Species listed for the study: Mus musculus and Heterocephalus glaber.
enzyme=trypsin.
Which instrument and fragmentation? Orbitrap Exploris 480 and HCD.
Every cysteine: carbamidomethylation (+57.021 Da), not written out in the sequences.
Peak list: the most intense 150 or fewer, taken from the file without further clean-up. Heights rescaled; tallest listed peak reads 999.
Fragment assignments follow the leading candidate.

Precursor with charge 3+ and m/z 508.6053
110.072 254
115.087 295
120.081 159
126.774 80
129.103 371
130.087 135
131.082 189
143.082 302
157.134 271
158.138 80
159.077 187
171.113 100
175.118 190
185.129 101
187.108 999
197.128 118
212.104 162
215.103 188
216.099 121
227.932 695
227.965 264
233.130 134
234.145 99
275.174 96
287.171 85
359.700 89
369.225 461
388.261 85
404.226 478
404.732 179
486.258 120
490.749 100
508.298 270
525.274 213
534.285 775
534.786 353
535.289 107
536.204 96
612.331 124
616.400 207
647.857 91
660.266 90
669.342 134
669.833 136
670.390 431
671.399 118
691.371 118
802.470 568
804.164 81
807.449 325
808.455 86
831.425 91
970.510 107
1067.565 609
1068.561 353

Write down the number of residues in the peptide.
The peptide has 15 residues.

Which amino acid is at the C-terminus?
Arginine, R.

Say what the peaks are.
534.285 is y9++ | 1067.565 is y9+ | 404.226 is y7++ | 670.390 is y6+ | 534.786 is y9++ 13C | 1068.561 is y9+ 13C | 807.449 is y7+ | 143.082 is b2+ | 115.087 is a2+ | 110.072 is imm. H | 525.274 is y9-H2O++ | 175.118 is y1+ | 131.082 is internal AS-CO | 159.077 is internal AS | 404.732 is y7++ 13C | 212.104 is b3-H2O+ | 612.331 is y11++ | 216.099 is internal SAG | 197.128 is internal VP | 691.371 is y13++ | 671.399 is y6+ 13C | 535.289 is y9++ 13C2 | 970.510 is y8+ | 647.857 is y12++ | 808.455 is y7+ 13C

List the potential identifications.
AASAGVPYHGELPVR
Chance of being right: 99%